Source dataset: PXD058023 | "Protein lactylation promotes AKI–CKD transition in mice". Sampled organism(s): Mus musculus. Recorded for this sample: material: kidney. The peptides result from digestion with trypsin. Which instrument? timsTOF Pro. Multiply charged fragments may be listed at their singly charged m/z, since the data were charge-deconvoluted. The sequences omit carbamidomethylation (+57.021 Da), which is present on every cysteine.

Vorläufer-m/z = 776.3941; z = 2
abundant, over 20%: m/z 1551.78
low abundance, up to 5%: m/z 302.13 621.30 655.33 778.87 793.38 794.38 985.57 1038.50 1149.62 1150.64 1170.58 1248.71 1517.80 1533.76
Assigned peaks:
y10++	655.33
y8	1038.50
precursor	1551.78
Assignment: LEGK[hydroxyisobutyryl]ELEEYVEK
P(correct): 35%
Measured neutral mass: 1550.774 Da